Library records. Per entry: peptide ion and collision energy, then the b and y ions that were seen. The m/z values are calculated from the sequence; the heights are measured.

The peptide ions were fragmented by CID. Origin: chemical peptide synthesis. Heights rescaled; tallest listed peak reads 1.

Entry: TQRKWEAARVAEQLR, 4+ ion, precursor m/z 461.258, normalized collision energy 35
1. m/z = 172.108, abundance = 0.01, label = b4+++
2. m/z = 175.119, abundance = 0.07, label = y1
3. m/z = 193.611, abundance = 0.01, label = b3++
4. m/z = 230.114, abundance = 0.04, label = b2
5. m/z = 257.658, abundance = 0.05, label = b4++
6. m/z = 273.156, abundance = 0.01, label = y4++
7. m/z = 277.149, abundance = 0.14, label = b6+++
8. m/z = 288.203, abundance = 0.05, label = y2
9. m/z = 291.175, abundance = 0.01, label = y7+++
10. m/z = 300.828, abundance = 0.01, label = b7+++
11. m/z = 308.674, abundance = 0.02, label = y5++
12. m/z = 314.854, abundance = 0.04, label = y8+++
13. m/z = 324.507, abundance = 0.03, label = b8+++
14. m/z = 350.698, abundance = 0.36, label = b5++
15. m/z = 358.208, abundance = 0.02, label = y6++
16. m/z = 376.540, abundance = 0.07, label = b9+++
17. m/z = 381.547, abundance = 0.05, label = y10+++
18. m/z = 386.215, abundance = 0.06, label = b3
19. m/z = 409.563, abundance = 0.01, label = b10+++
20. m/z = 415.219, abundance = 0.15, label = b6++
21. m/z = 416.262, abundance = 0.14, label = y3
22. m/z = 433.242, abundance = 0.08, label = b11+++
23. m/z = 436.259, abundance = 0.12, label = y7++
24. m/z = 443.574, abundance = 0.21, label = y11+++
25. m/z = 450.738, abundance = 0.91, label = b7++
26. m/z = 471.778, abundance = 0.22, label = y8++
27. m/z = 476.257, abundance = 0.10, label = b12+++
28. m/z = 486.257, abundance = 0.07, label = b8++
29. m/z = 486.272, abundance = 0.07, label = y12+++
30. m/z = 507.296, abundance = 1.00, label = y9++
31. m/z = 514.310, abundance = 0.35, label = b4
32. m/z = 518.943, abundance = 0.16, label = b13+++
33. m/z = 538.306, abundance = 0.61, label = y13+++
34. m/z = 545.304, abundance = 0.09, label = y4
35. m/z = 564.307, abundance = 0.05, label = b9++
36. m/z = 571.817, abundance = 0.98, label = y10++
37. m/z = 580.992, abundance = 0.39, label = y14+++
38. m/z = 613.841, abundance = 0.01, label = b10++
39. m/z = 616.341, abundance = 0.05, label = y5
40. m/z = 649.360, abundance = 0.01, label = b11++
41. m/z = 664.857, abundance = 0.48, label = y11++
42. m/z = 700.389, abundance = 0.03, label = b5
43. m/z = 713.881, abundance = 0.05, label = b12++
44. m/z = 715.410, abundance = 0.05, label = y6
45. m/z = 777.910, abundance = 0.15, label = b13++
46. m/z = 806.955, abundance = 0.01, label = y13++
47. m/z = 829.432, abundance = 0.01, label = b6
48. m/z = 834.452, abundance = 0.01, label = b14++
49. m/z = 871.511, abundance = 0.01, label = y7
50. m/z = 942.548, abundance = 0.01, label = y8

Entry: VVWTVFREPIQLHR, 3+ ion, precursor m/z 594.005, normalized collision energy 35
1. m/z = 175.119, abundance = 0.01, label = y1
2. m/z = 199.144, abundance = 0.05, label = b2
3. m/z = 213.135, abundance = 0.01, label = y3++
4. m/z = 277.164, abundance = 0.01, label = y4++
5. m/z = 312.178, abundance = 0.01, label = y2
6. m/z = 382.232, abundance = 0.05, label = y6++
7. m/z = 385.223, abundance = 0.02, label = b3
8. m/z = 425.262, abundance = 0.02, label = y3
9. m/z = 444.758, abundance = 0.03, label = b7++
10. m/z = 446.754, abundance = 0.01, label = y7++
11. m/z = 486.271, abundance = 0.05, label = b4
12. m/z = 524.804, abundance = 0.03, label = y8++
13. m/z = 553.320, abundance = 0.06, label = y4
14. m/z = 585.340, abundance = 0.30, label = b5
15. m/z = 598.338, abundance = 0.02, label = y9++
16. m/z = 614.348, abundance = 0.01, label = b10++
17. m/z = 647.873, abundance = 0.19, label = y10++
18. m/z = 666.405, abundance = 0.02, label = y5
19. m/z = 678.377, abundance = 0.01, label = b11++
20. m/z = 698.396, abundance = 0.27, label = y11++
21. m/z = 732.408, abundance = 0.02, label = b6
22. m/z = 734.919, abundance = 0.01, label = b12++
23. m/z = 763.457, abundance = 0.03, label = y6
24. m/z = 791.436, abundance = 1.00, label = y12++
25. m/z = 803.449, abundance = 0.04, label = b13++
26. m/z = 840.970, abundance = 0.02, label = y13++
27. m/z = 888.509, abundance = 0.02, label = b7
28. m/z = 892.500, abundance = 0.02, label = y7
29. m/z = 1017.552, abundance = 0.02, label = b8
30. m/z = 1048.601, abundance = 0.01, label = y8
31. m/z = 1114.604, abundance = 0.01, label = b9

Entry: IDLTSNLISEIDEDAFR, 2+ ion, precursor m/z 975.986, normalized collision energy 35
1. m/z = 322.187, abundance = 0.01, label = y2
2. m/z = 342.202, abundance = 0.02, label = b3
3. m/z = 393.224, abundance = 0.07, label = y3
4. m/z = 443.250, abundance = 0.05, label = b4
5. m/z = 508.251, abundance = 0.08, label = y4
6. m/z = 530.282, abundance = 0.02, label = b5
7. m/z = 541.243, abundance = 0.01, label = y9++
8. m/z = 597.786, abundance = 0.02, label = y10++
9. m/z = 637.294, abundance = 0.08, label = y5
10. m/z = 644.325, abundance = 0.04, label = b6
11. m/z = 654.328, abundance = 0.01, label = y11++
12. m/z = 711.349, abundance = 0.02, label = y12++
13. m/z = 752.321, abundance = 0.47, label = y6
14. m/z = 757.409, abundance = 0.23, label = b7
15. m/z = 805.389, abundance = 0.12, label = y14++
16. m/z = 861.931, abundance = 0.18, label = y15++
17. m/z = 865.405, abundance = 0.44, label = y7
18. m/z = 870.493, abundance = 0.20, label = b8
19. m/z = 919.444, abundance = 0.05, label = y16++
20. m/z = 957.525, abundance = 0.50, label = b9
21. m/z = 994.448, abundance = 0.65, label = y8
22. m/z = 1081.480, abundance = 1.00, label = y9
23. m/z = 1086.568, abundance = 0.15, label = b10
24. m/z = 1194.564, abundance = 0.79, label = y10
25. m/z = 1199.652, abundance = 0.12, label = b11
26. m/z = 1307.648, abundance = 0.29, label = y11
27. m/z = 1314.679, abundance = 0.08, label = b12
28. m/z = 1421.691, abundance = 0.13, label = y12
29. m/z = 1443.721, abundance = 0.08, label = b13
30. m/z = 1508.723, abundance = 0.18, label = y13
31. m/z = 1558.748, abundance = 0.05, label = b14
32. m/z = 1609.770, abundance = 0.04, label = y14
33. m/z = 1629.785, abundance = 0.03, label = b15
34. m/z = 1722.854, abundance = 0.01, label = y15
35. m/z = 1776.854, abundance = 0.01, label = b16

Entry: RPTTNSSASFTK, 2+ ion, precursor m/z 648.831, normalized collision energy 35
1. m/z = 248.160, abundance = 0.10, label = y2
2. m/z = 254.161, abundance = 0.03, label = b2
3. m/z = 329.169, abundance = 0.01, label = b6++
4. m/z = 355.209, abundance = 0.01, label = b3
5. m/z = 395.229, abundance = 0.07, label = y3
6. m/z = 408.204, abundance = 0.01, label = b8++
7. m/z = 451.720, abundance = 0.04, label = b9++
8. m/z = 456.257, abundance = 0.01, label = b4
9. m/z = 471.730, abundance = 0.01, label = y9++
10. m/z = 482.261, abundance = 0.09, label = y4
11. m/z = 525.254, abundance = 0.02, label = b10++
12. m/z = 553.298, abundance = 0.05, label = y5
13. m/z = 570.299, abundance = 0.05, label = b5
14. m/z = 575.778, abundance = 0.08, label = b11++
15. m/z = 640.330, abundance = 1.00, label = y6
16. m/z = 657.331, abundance = 0.03, label = b6
17. m/z = 727.362, abundance = 0.03, label = y7
18. m/z = 744.363, abundance = 0.07, label = b7
19. m/z = 815.401, abundance = 0.17, label = b8
20. m/z = 841.405, abundance = 0.01, label = y8
21. m/z = 902.433, abundance = 0.23, label = b9
22. m/z = 942.453, abundance = 0.02, label = y9
23. m/z = 1043.500, abundance = 0.02, label = y10
24. m/z = 1049.501, abundance = 0.35, label = b10
25. m/z = 1140.553, abundance = 0.11, label = y11
26. m/z = 1150.549, abundance = 0.23, label = b11

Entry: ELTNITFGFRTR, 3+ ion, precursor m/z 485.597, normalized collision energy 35
1. m/z = 175.119, abundance = 0.01, label = y1
2. m/z = 243.134, abundance = 0.02, label = b2
3. m/z = 276.167, abundance = 0.01, label = y2
4. m/z = 290.172, abundance = 0.01, label = y4++
5. m/z = 318.682, abundance = 0.11, label = y5++
6. m/z = 344.182, abundance = 0.01, label = b3
7. m/z = 392.217, abundance = 0.16, label = y6++
8. m/z = 432.268, abundance = 0.01, label = y3
9. m/z = 442.741, abundance = 1.00, label = y7++
10. m/z = 458.225, abundance = 0.04, label = b4
11. m/z = 499.283, abundance = 0.33, label = y8++
12. m/z = 556.304, abundance = 0.25, label = y9++
13. m/z = 571.309, abundance = 0.01, label = b5
14. m/z = 579.336, abundance = 0.01, label = y4
15. m/z = 590.311, abundance = 0.01, label = b10++
16. m/z = 606.828, abundance = 0.25, label = y10++
17. m/z = 636.358, abundance = 0.02, label = y5
18. m/z = 640.835, abundance = 0.02, label = b11++
19. m/z = 663.370, abundance = 0.01, label = y11++
20. m/z = 672.356, abundance = 0.01, label = b6
21. m/z = 783.426, abundance = 0.03, label = y6
22. m/z = 819.425, abundance = 0.01, label = b7
23. m/z = 876.446, abundance = 0.01, label = b8
24. m/z = 884.474, abundance = 0.01, label = y7
25. m/z = 997.558, abundance = 0.01, label = y8

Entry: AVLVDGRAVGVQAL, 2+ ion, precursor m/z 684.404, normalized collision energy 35
1. m/z = 203.139, abundance = 0.01, label = y2
2. m/z = 284.197, abundance = 0.03, label = b3
3. m/z = 331.198, abundance = 0.27, label = y3
4. m/z = 356.211, abundance = 0.09, label = b7++
5. m/z = 383.265, abundance = 0.02, label = b4
6. m/z = 430.266, abundance = 0.02, label = y4
7. m/z = 441.264, abundance = 0.01, label = b9++
8. m/z = 487.287, abundance = 0.19, label = y5
9. m/z = 498.292, abundance = 0.03, label = b5
10. m/z = 519.309, abundance = 0.09, label = b11++
11. m/z = 542.809, abundance = 0.02, label = y11++
12. m/z = 555.314, abundance = 0.01, label = b6
13. m/z = 583.338, abundance = 0.18, label = b12++
14. m/z = 586.356, abundance = 0.08, label = y6
15. m/z = 599.351, abundance = 0.06, label = y12++
16. m/z = 618.857, abundance = 0.59, label = b13++
17. m/z = 648.885, abundance = 0.01, label = y13++
18. m/z = 657.393, abundance = 0.02, label = y7
19. m/z = 711.415, abundance = 0.03, label = b7
20. m/z = 782.452, abundance = 0.10, label = b8
21. m/z = 813.494, abundance = 0.01, label = y8
22. m/z = 870.516, abundance = 0.04, label = y9
23. m/z = 881.520, abundance = 0.58, label = b9
24. m/z = 938.542, abundance = 0.09, label = b10
25. m/z = 985.543, abundance = 0.08, label = y10
26. m/z = 1037.610, abundance = 1.00, label = b11
27. m/z = 1084.611, abundance = 0.02, label = y11
28. m/z = 1165.669, abundance = 0.04, label = b12
29. m/z = 1197.695, abundance = 0.01, label = y12
30. m/z = 1236.706, abundance = 0.01, label = b13

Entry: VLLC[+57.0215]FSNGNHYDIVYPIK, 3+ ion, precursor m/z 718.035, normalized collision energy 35
1. m/z = 213.160, abundance = 0.04, label = b2
2. m/z = 260.197, abundance = 0.01, label = y2
3. m/z = 310.194, abundance = 0.01, label = y5++
4. m/z = 326.244, abundance = 0.02, label = b3
5. m/z = 357.250, abundance = 0.02, label = y3
6. m/z = 424.250, abundance = 0.01, label = y7++
7. m/z = 486.274, abundance = 0.02, label = b4
8. m/z = 520.313, abundance = 0.02, label = y4
9. m/z = 571.774, abundance = 0.01, label = b10++
10. m/z = 574.311, abundance = 0.02, label = y9++
11. m/z = 619.381, abundance = 0.02, label = y5
12. m/z = 631.332, abundance = 0.02, label = y10++
13. m/z = 633.343, abundance = 0.18, label = b5
14. m/z = 653.306, abundance = 0.02, label = b11++
15. m/z = 659.843, abundance = 0.03, label = y11++
16. m/z = 732.465, abundance = 0.02, label = y6
17. m/z = 760.381, abundance = 0.13, label = y13++
18. m/z = 767.361, abundance = 0.02, label = b13++
19. m/z = 816.896, abundance = 0.01, label = b14++
20. m/z = 833.915, abundance = 0.30, label = y14++
21. m/z = 834.418, abundance = 0.30, label = b7
22. m/z = 847.492, abundance = 0.02, label = y7
23. m/z = 898.427, abundance = 0.01, label = b15++
24. m/z = 913.930, abundance = 0.52, label = y15++
25. m/z = 946.954, abundance = 0.01, label = b16++
26. m/z = 970.472, abundance = 1.00, label = y16++
27. m/z = 1003.496, abundance = 0.01, label = b17++
28. m/z = 1005.482, abundance = 0.01, label = b9
29. m/z = 1010.556, abundance = 0.01, label = y8
30. m/z = 1027.014, abundance = 0.05, label = y17++
31. m/z = 1142.541, abundance = 0.01, label = b10
32. m/z = 1147.615, abundance = 0.01, label = y9
33. m/z = 1261.658, abundance = 0.01, label = y10
34. m/z = 1305.604, abundance = 0.01, label = b11
35. m/z = 1318.679, abundance = 0.01, label = y11
36. m/z = 1420.631, abundance = 0.01, label = b12
37. m/z = 1632.784, abundance = 0.01, label = b14
38. m/z = 1795.847, abundance = 0.01, label = b15

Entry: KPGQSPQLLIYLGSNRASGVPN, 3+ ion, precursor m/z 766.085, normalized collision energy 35
1. m/z = 230.114, abundance = 0.05, label = y2
2. m/z = 329.182, abundance = 0.01, label = y3
3. m/z = 386.203, abundance = 0.01, label = y4
4. m/z = 411.235, abundance = 0.01, label = b4
5. m/z = 418.735, abundance = 0.01, label = b8++
6. m/z = 451.228, abundance = 0.01, label = y9++
7. m/z = 473.235, abundance = 0.01, label = y5
8. m/z = 475.277, abundance = 0.01, label = b9++
9. m/z = 479.739, abundance = 0.01, label = y10++
10. m/z = 498.267, abundance = 0.01, label = b5
11. m/z = 531.819, abundance = 0.01, label = b10++
12. m/z = 536.281, abundance = 0.01, label = y11++
13. m/z = 544.273, abundance = 0.01, label = y6
14. m/z = 595.320, abundance = 0.01, label = b6
15. m/z = 613.351, abundance = 0.01, label = b11++
16. m/z = 617.812, abundance = 0.01, label = y12++
17. m/z = 669.893, abundance = 0.01, label = b12++
18. m/z = 674.354, abundance = 0.01, label = y13++
19. m/z = 698.403, abundance = 0.01, label = b13++
20. m/z = 700.374, abundance = 0.01, label = y7
21. m/z = 730.896, abundance = 0.01, label = y14++
22. m/z = 787.438, abundance = 0.01, label = y15++
23. m/z = 798.941, abundance = 0.01, label = b15++
24. m/z = 814.417, abundance = 0.01, label = y8
25. m/z = 876.991, abundance = 0.02, label = b16++
26. m/z = 901.449, abundance = 0.01, label = y9
27. m/z = 912.510, abundance = 0.04, label = b17++
28. m/z = 943.510, abundance = 0.01, label = y18++
29. m/z = 949.547, abundance = 0.01, label = b9
30. m/z = 956.026, abundance = 0.07, label = b18++
31. m/z = 958.470, abundance = 0.01, label = y10
32. m/z = 984.537, abundance = 0.05, label = b19++
33. m/z = 1007.539, abundance = 0.01, label = y19++
34. m/z = 1034.071, abundance = 1.00, label = b20++
35. m/z = 1062.631, abundance = 0.01, label = b10
36. m/z = 1071.554, abundance = 0.01, label = y11
37. m/z = 1082.597, abundance = 0.01, label = b21++
38. m/z = 1084.577, abundance = 0.01, label = y21++
39. m/z = 1225.694, abundance = 0.01, label = b11
40. m/z = 1234.617, abundance = 0.01, label = y12
41. m/z = 1338.778, abundance = 0.01, label = b12
42. m/z = 1347.702, abundance = 0.01, label = y13

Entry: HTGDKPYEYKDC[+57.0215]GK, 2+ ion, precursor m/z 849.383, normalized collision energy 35
1. m/z = 239.114, abundance = 0.02, label = b2
2. m/z = 296.135, abundance = 0.01, label = b3
3. m/z = 364.165, abundance = 0.36, label = y3
4. m/z = 411.162, abundance = 0.39, label = b4
5. m/z = 450.200, abundance = 0.01, label = y7++
6. m/z = 479.192, abundance = 0.24, label = y4
7. m/z = 539.257, abundance = 0.23, label = b5
8. m/z = 546.243, abundance = 0.01, label = b9++
9. m/z = 580.258, abundance = 0.01, label = y9++
10. m/z = 607.287, abundance = 0.10, label = y5
11. m/z = 636.310, abundance = 0.01, label = b6
12. m/z = 644.306, abundance = 0.06, label = y10++
13. m/z = 667.804, abundance = 0.02, label = b11++
14. m/z = 730.330, abundance = 0.11, label = y12++
15. m/z = 747.820, abundance = 0.11, label = b12++
16. m/z = 770.350, abundance = 0.31, label = y6
17. m/z = 776.330, abundance = 0.43, label = b13++
18. m/z = 799.373, abundance = 0.10, label = b7
19. m/z = 899.393, abundance = 0.10, label = y7
20. m/z = 928.416, abundance = 0.31, label = b8
21. m/z = 1062.456, abundance = 0.04, label = y8
22. m/z = 1091.479, abundance = 0.10, label = b9
23. m/z = 1159.509, abundance = 1.00, label = y9
24. m/z = 1219.574, abundance = 0.21, label = b10
25. m/z = 1287.604, abundance = 0.62, label = y10
26. m/z = 1334.601, abundance = 0.37, label = b11
27. m/z = 1402.631, abundance = 0.03, label = y11
28. m/z = 1459.652, abundance = 0.35, label = y12
29. m/z = 1494.632, abundance = 0.02, label = b12
30. m/z = 1551.653, abundance = 0.01, label = b13
31. m/z = 1560.700, abundance = 0.03, label = y13

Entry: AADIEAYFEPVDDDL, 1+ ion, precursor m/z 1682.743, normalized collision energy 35
1. m/z = 477.183, abundance = 0.01, label = y4
2. m/z = 500.235, abundance = 0.01, label = b5
3. m/z = 571.272, abundance = 0.02, label = b6
4. m/z = 576.251, abundance = 0.01, label = y5
5. m/z = 673.304, abundance = 0.71, label = y6
6. m/z = 734.336, abundance = 0.11, label = b7
7. m/z = 802.346, abundance = 0.25, label = y7
8. m/z = 881.404, abundance = 0.24, label = b8
9. m/z = 949.415, abundance = 0.26, label = y8
10. m/z = 1010.447, abundance = 1.00, label = b9
11. m/z = 1107.499, abundance = 0.03, label = b10
12. m/z = 1112.478, abundance = 0.23, label = y9
13. m/z = 1183.515, abundance = 0.17, label = y10
14. m/z = 1206.568, abundance = 0.22, label = b11
15. m/z = 1312.558, abundance = 0.08, label = y11
16. m/z = 1321.595, abundance = 0.07, label = b12
17. m/z = 1425.642, abundance = 0.03, label = y12
18. m/z = 1436.622, abundance = 0.12, label = b13
19. m/z = 1540.669, abundance = 0.03, label = y13
20. m/z = 1551.649, abundance = 0.21, label = b14
21. m/z = 1611.706, abundance = 0.01, label = y14

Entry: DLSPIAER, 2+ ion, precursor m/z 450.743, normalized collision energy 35
1. m/z = 175.119, abundance = 0.01, label = y1
2. m/z = 229.118, abundance = 0.42, label = b2
3. m/z = 244.645, abundance = 0.01, label = y4++
4. m/z = 293.171, abundance = 0.21, label = y5++
5. m/z = 304.162, abundance = 0.02, label = y2
6. m/z = 316.150, abundance = 0.60, label = b3
7. m/z = 336.687, abundance = 0.35, label = y6++
8. m/z = 375.199, abundance = 0.05, label = y3
9. m/z = 393.229, abundance = 0.01, label = y7++
10. m/z = 413.203, abundance = 0.01, label = b4
11. m/z = 488.283, abundance = 0.02, label = y4
12. m/z = 526.287, abundance = 0.02, label = b5
13. m/z = 585.336, abundance = 1.00, label = y5
14. m/z = 597.324, abundance = 0.01, label = b6
15. m/z = 672.367, abundance = 0.94, label = y6
16. m/z = 726.367, abundance = 0.01, label = b7

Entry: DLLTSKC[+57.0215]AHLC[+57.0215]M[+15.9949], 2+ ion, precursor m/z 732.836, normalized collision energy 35
1. m/z = 229.118, abundance = 0.17, label = b2
2. m/z = 326.084, abundance = 0.49, label = y2
3. m/z = 342.202, abundance = 0.18, label = b3
4. m/z = 404.151, abundance = 0.01, label = y6++
5. m/z = 439.168, abundance = 0.35, label = y3
6. m/z = 443.250, abundance = 0.20, label = b4
7. m/z = 445.226, abundance = 0.01, label = b8++
8. m/z = 468.198, abundance = 0.06, label = y7++
9. m/z = 511.714, abundance = 0.08, label = y8++
10. m/z = 513.755, abundance = 0.28, label = b9++
11. m/z = 530.282, abundance = 0.15, label = b5
12. m/z = 562.238, abundance = 0.65, label = y9++
13. m/z = 570.298, abundance = 0.24, label = b10++
14. m/z = 576.227, abundance = 0.48, label = y4
15. m/z = 618.780, abundance = 0.52, label = y10++
16. m/z = 647.264, abundance = 0.18, label = y5
17. m/z = 650.313, abundance = 0.48, label = b11++
18. m/z = 658.377, abundance = 0.16, label = b6
19. m/z = 675.322, abundance = 0.43, label = y11++
20. m/z = 807.295, abundance = 0.62, label = y6
21. m/z = 818.408, abundance = 0.12, label = b7
22. m/z = 889.445, abundance = 0.27, label = b8
23. m/z = 935.390, abundance = 0.38, label = y7
24. m/z = 1022.422, abundance = 0.69, label = y8
25. m/z = 1026.504, abundance = 0.90, label = b9
26. m/z = 1123.469, abundance = 0.68, label = y9
27. m/z = 1139.588, abundance = 1.00, label = b10
28. m/z = 1236.553, abundance = 0.09, label = y10
29. m/z = 1299.618, abundance = 0.04, label = b11

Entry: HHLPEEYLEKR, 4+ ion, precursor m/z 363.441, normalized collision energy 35
1. m/z = 101.743, abundance = 0.01, label = y2+++
2. m/z = 130.075, abundance = 0.01, label = b3+++
3. m/z = 138.066, abundance = 0.01, label = b2++
4. m/z = 152.111, abundance = 0.01, label = y2++
5. m/z = 175.119, abundance = 0.02, label = y1
6. m/z = 194.608, abundance = 0.03, label = b3++
7. m/z = 205.440, abundance = 0.01, label = b5+++
8. m/z = 216.632, abundance = 0.01, label = y3++
9. m/z = 243.135, abundance = 0.01, label = b4++
10. m/z = 248.454, abundance = 0.01, label = b6+++
11. m/z = 273.174, abundance = 0.01, label = y4++
12. m/z = 275.125, abundance = 0.38, label = b2
13. m/z = 303.214, abundance = 0.07, label = y2
14. m/z = 307.656, abundance = 0.03, label = b5++
15. m/z = 322.835, abundance = 0.01, label = y7+++
16. m/z = 340.503, abundance = 0.01, label = b8+++
17. m/z = 355.185, abundance = 1.00, label = y8+++
18. m/z = 372.177, abundance = 0.03, label = b6++
19. m/z = 388.209, abundance = 0.12, label = b3
20. m/z = 392.880, abundance = 0.07, label = y9+++
21. m/z = 419.227, abundance = 0.06, label = y6++
22. m/z = 426.216, abundance = 0.01, label = b10+++
23. m/z = 432.257, abundance = 0.07, label = y3
24. m/z = 438.566, abundance = 0.05, label = y10+++
25. m/z = 453.709, abundance = 0.05, label = b7++
26. m/z = 483.748, abundance = 0.10, label = y7++
27. m/z = 510.251, abundance = 0.01, label = b8++
28. m/z = 532.275, abundance = 0.63, label = y8++
29. m/z = 545.341, abundance = 0.02, label = y4
30. m/z = 574.772, abundance = 0.01, label = b9++
31. m/z = 588.817, abundance = 0.01, label = y9++
32. m/z = 614.305, abundance = 0.01, label = b5
33. m/z = 708.404, abundance = 0.01, label = y5
34. m/z = 743.347, abundance = 0.01, label = b6
35. m/z = 837.446, abundance = 0.02, label = y6
36. m/z = 906.410, abundance = 0.01, label = b7
37. m/z = 966.489, abundance = 0.01, label = y7

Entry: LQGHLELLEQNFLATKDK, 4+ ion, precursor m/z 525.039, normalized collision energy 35
1. m/z = 147.113, abundance = 0.01, label = y1
2. m/z = 188.111, abundance = 0.01, label = y5+++
3. m/z = 218.619, abundance = 0.01, label = b4++
4. m/z = 225.806, abundance = 0.03, label = y6+++
5. m/z = 242.150, abundance = 0.12, label = b2
6. m/z = 246.145, abundance = 0.01, label = y4++
7. m/z = 262.140, abundance = 0.04, label = y2
8. m/z = 274.829, abundance = 0.02, label = y7+++
9. m/z = 275.161, abundance = 0.02, label = b5++
10. m/z = 281.663, abundance = 0.02, label = y5++
11. m/z = 299.171, abundance = 0.01, label = b3
12. m/z = 312.843, abundance = 0.01, label = y8+++
13. m/z = 338.205, abundance = 0.10, label = y6++
14. m/z = 339.682, abundance = 0.09, label = b6++
15. m/z = 355.529, abundance = 0.02, label = y9+++
16. m/z = 390.235, abundance = 0.04, label = y3
17. m/z = 396.224, abundance = 0.10, label = b7++
18. m/z = 398.544, abundance = 0.02, label = y10+++
19. m/z = 411.740, abundance = 0.05, label = y7++
20. m/z = 436.230, abundance = 0.17, label = b4
21. m/z = 436.238, abundance = 0.17, label = y11+++
22. m/z = 452.766, abundance = 0.16, label = b8++
23. m/z = 468.761, abundance = 0.06, label = y8++
24. m/z = 473.933, abundance = 0.07, label = y12+++
25. m/z = 491.282, abundance = 0.16, label = y4
26. m/z = 516.947, abundance = 0.19, label = y13+++
27. m/z = 517.287, abundance = 0.19, label = b9++
28. m/z = 532.790, abundance = 0.08, label = y9++
29. m/z = 549.314, abundance = 0.03, label = b5
30. m/z = 554.642, abundance = 0.09, label = y14+++
31. m/z = 562.320, abundance = 0.63, label = y5
32. m/z = 581.317, abundance = 0.24, label = b10++
33. m/z = 597.312, abundance = 0.56, label = y10++
34. m/z = 600.328, abundance = 0.08, label = y15+++
35. m/z = 612.672, abundance = 0.01, label = b16+++
36. m/z = 638.338, abundance = 0.72, label = b11++
37. m/z = 653.854, abundance = 0.43, label = y11++
38. m/z = 662.021, abundance = 1.00, label = y17+++
39. m/z = 675.404, abundance = 0.48, label = y6
40. m/z = 678.357, abundance = 0.17, label = b6
41. m/z = 710.396, abundance = 0.46, label = y12++
42. m/z = 711.872, abundance = 0.31, label = b12++
43. m/z = 768.414, abundance = 0.03, label = b13++
44. m/z = 774.917, abundance = 0.13, label = y13++
45. m/z = 791.441, abundance = 0.23, label = b7
46. m/z = 822.472, abundance = 0.10, label = y7
47. m/z = 831.459, abundance = 0.13, label = y14++
48. m/z = 854.457, abundance = 0.02, label = b15++
49. m/z = 899.989, abundance = 0.01, label = y15++
50. m/z = 904.525, abundance = 0.09, label = b8
51. m/z = 918.504, abundance = 0.01, label = b16++
52. m/z = 928.499, abundance = 0.01, label = y16++
53. m/z = 936.515, abundance = 0.03, label = y8
54. m/z = 1033.568, abundance = 0.04, label = b9
55. m/z = 1064.573, abundance = 0.01, label = y9
56. m/z = 1161.626, abundance = 0.01, label = b10
57. m/z = 1193.616, abundance = 0.01, label = y10
58. m/z = 1275.669, abundance = 0.01, label = b11